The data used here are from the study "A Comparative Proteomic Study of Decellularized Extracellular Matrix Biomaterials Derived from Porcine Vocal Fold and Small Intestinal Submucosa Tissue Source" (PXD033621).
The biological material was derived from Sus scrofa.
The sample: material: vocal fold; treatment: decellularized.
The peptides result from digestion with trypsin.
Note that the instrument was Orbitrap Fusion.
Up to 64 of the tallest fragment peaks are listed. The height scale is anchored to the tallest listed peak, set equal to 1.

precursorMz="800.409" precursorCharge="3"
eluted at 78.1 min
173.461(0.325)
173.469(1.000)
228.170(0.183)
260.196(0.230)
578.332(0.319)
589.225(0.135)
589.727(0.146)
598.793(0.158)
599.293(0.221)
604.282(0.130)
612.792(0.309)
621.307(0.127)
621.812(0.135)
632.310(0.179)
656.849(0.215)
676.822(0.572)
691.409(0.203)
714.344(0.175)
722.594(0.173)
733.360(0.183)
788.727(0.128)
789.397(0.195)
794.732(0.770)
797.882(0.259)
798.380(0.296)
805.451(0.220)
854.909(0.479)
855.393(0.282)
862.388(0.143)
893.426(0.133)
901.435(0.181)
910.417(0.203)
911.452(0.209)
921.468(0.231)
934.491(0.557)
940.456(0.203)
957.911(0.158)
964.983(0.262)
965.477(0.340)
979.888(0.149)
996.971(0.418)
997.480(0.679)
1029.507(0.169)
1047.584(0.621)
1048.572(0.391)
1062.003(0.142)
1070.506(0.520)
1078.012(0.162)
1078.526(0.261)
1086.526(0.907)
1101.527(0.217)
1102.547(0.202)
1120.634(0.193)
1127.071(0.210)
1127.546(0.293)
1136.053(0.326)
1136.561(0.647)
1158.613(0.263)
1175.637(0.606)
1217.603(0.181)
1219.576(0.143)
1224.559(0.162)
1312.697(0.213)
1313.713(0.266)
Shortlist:
1) KVNESTQNWHQLENIGNFIK, probability 0.99
PTMs: none | Formula: C106H163N31O33 | Matched intensity: 67% | Bond coverage: 16 of 19 | Observed mass: 2398.205 Da
Labelled peaks: y2 (260.196); y5 (578.332); y6 (691.409); y7 (805.451); y8 (934.491); y9 (1047.584); y10 (1175.637); y11 (1312.697); y11++ (656.849); y15++ (921.468); y16++ (964.983); y17++ (1029.507); y18++ (1086.526); y19++ (1136.053); b2 (228.170); b8 (901.435); b10 (1224.559); b10++ (612.792); b11++ (676.822); b12++ (733.360); b13++ (797.882); b14++ (854.909); b15++ (911.452); b17++ (996.971); b18++ (1070.506); b19++ (1127.071); y10-NH3 (1158.613); y18-NH3++ (1078.012); y19-NH3++ (1127.546); b10-NH3++ (604.282); b18-NH3++ (1062.003); prec-NH3+++ (794.732); b13++ iso1 (798.380); y16++ iso1 (965.477); b17++ iso1 (997.480); y19++ iso1 (1136.561)